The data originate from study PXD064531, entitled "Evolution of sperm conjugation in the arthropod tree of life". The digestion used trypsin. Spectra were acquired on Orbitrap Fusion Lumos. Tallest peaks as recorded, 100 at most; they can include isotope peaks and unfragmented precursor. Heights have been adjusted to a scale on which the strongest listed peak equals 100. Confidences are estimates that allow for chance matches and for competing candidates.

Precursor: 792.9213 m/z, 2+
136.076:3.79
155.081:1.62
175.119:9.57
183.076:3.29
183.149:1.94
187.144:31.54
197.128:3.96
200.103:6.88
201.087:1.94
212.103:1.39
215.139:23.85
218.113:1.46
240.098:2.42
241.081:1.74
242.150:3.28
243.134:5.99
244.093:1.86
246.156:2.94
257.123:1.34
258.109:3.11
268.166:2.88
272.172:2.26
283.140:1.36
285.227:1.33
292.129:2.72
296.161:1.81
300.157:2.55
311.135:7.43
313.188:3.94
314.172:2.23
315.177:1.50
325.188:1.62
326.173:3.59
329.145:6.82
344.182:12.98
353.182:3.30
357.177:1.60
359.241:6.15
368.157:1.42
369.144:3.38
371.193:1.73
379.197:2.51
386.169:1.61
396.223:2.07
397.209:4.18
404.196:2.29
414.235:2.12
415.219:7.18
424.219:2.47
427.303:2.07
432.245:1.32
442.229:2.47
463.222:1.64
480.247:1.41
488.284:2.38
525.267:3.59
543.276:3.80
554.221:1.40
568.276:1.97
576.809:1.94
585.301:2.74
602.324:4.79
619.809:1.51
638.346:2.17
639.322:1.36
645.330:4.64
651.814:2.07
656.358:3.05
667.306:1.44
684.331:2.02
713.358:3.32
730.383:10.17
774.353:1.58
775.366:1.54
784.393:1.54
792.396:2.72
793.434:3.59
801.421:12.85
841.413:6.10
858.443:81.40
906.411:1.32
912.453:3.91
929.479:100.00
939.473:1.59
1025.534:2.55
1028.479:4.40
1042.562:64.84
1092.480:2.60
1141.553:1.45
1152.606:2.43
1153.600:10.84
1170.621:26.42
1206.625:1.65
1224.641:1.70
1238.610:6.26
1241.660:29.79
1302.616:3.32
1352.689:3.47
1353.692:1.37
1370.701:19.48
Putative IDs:
  TLEAQLAGAQNELAR: very strong
Calculated monoisotopic mass: 1583.8267 Da; Error: +0.8 ppm; Bonds covered: 13 of 14; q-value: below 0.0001; Order taken from the database: T1-L2
What each peak is: 175.119: y1; 246.156: y2; 359.241: y3; 488.284: y4; 602.324: y5; 730.383: y6; 801.421: y7; 858.443: y8; 929.479: y9; 1042.562: y10; 1170.621: y11; 1241.660: y12; 1370.701: y13; 215.139: b2; 344.182: b3; 415.219: b4; 543.276: b5; 656.358: b6; 585.301: y5-17; 713.358: y6-17; 841.413: y8-17; 912.453: y9-17; 1025.534: y10-17; 1152.606: y11-18; 1153.600: y11-17; 576.809: y11-18(2+); 1224.641: y12-17; 1352.689: y13-18; 197.128: b2-18; 326.173: b3-18; 397.209: b4-18; 525.267: b5-18; 638.346: b6-18; 187.144: a2; 183.076: EA-18 internal; 200.103: AQ internal; 201.087: EA internal; 242.150: QL internal; 243.134: LE internal; 244.093: NE internal; 257.123: GAQ internal; 296.161: LEA-18 internal; 311.135: EAQ-18 internal; 313.188: AQL internal; 314.172: LEA internal; 329.145: EAQ internal; 357.177: NEL internal; 442.229: LEAQ internal; 1353.692: y13-18+i